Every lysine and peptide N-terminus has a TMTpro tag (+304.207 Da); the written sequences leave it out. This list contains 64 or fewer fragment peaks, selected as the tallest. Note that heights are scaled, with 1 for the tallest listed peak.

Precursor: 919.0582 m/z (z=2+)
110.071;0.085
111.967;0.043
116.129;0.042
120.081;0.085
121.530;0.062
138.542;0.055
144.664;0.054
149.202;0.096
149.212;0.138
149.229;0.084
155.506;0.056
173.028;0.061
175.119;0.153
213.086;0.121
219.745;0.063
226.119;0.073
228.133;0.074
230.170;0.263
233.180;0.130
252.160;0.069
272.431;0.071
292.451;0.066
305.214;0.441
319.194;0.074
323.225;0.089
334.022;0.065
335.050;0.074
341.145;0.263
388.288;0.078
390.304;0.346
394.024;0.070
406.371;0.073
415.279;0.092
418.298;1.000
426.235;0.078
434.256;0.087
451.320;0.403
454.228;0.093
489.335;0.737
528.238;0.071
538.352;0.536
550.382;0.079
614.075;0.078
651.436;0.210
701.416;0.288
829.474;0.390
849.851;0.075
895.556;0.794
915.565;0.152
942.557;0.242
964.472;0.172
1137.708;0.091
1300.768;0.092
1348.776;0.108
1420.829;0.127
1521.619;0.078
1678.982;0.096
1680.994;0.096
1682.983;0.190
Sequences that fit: {"LAPDQIPFISK": "high"}
Calculated monoisotopic mass: 1836.1006 Da
Intensity explained: 61%
Source protein: WD repeat-containing protein 19 (Wdr19, Q3UGF1)
Residues: 769-779
Organism: Mus musculus
Peaks accounted for:
| m/z | ion |
|---|---|
| 418.298 | b1 |
| 895.556 | y5 |
| 489.335 | b2 |
| 538.352 | y2 |
| 305.214 | intact tag |
| 451.320 | y1 |
| 829.474 | b5 |
| 390.304 | a1 |
| 701.416 | b4 |
| 341.145 | int. PDQ |
| 942.557 | b6 |
| 651.436 | y3 |
| 213.086 | int. PD |
| 1348.776 | y9 |
| 454.228 | int. PDQI |
| 120.081 | imm F |

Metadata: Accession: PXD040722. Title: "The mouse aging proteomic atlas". The sample material stems from Mus musculus. Sample conditions: strain: C57BL/6J; genotype: wild type; mixed in run: ages 6, 15, 24 and 30 months. The sample was digested using trypsin. The mass spectrometer was Orbitrap Fusion Lumos.